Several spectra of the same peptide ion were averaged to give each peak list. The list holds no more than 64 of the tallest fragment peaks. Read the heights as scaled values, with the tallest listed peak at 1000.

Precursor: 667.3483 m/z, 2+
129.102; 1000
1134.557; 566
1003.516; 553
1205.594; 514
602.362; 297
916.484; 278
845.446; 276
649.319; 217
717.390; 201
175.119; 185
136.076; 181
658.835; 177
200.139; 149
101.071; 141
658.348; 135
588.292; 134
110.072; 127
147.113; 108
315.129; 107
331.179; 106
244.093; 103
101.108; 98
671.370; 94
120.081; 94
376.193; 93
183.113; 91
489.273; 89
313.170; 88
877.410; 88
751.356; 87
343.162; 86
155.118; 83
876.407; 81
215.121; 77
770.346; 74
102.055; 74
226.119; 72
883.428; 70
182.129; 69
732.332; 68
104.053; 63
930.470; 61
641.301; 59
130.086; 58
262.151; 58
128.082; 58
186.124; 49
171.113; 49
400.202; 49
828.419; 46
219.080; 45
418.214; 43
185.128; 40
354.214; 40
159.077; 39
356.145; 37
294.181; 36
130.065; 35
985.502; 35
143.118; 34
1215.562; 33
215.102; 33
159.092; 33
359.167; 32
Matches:
#1 KAMSAQDLLNSR (prob. 99%)
PTMs: none; Calculated mass: 1332.6820 Da; Bond coverage: 10 of 11; Source protein: Methionyl-tRNA formyltransferase (fmt, P23882); Organism: Escherichia coli; Order taken from the database: A5-Q6
Assignments: 101.071 [Q immonium], 101.108 [a1], 104.053 [M immonium], 159.077 [int SA], 175.119 [y1], 182.129 [b2-H2O], 183.113 [b2-NH3], 200.139 [b2], 219.080 [int MS], 244.093 [int QD], 262.151 [y2], 313.170 [b3-H2O], 315.129 [int AQD], 331.179 [b3], 359.167 [y3-NH3], 376.193 [y3], 400.202 [b4-H2O], 418.214 [b4], 489.273 [y4], 602.362 [y5], 658.348 [prec-H2O(2+)], 658.835 [prec-NH3(2+)], 717.390 [y6], 732.332 [b7], 916.484 [y8], 985.502 [y9-H2O], 1003.516 [y9], 1134.557 [y10], 1205.594 [y11]

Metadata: The specimen is from Escherichia coli. The fragmentation method was HCD.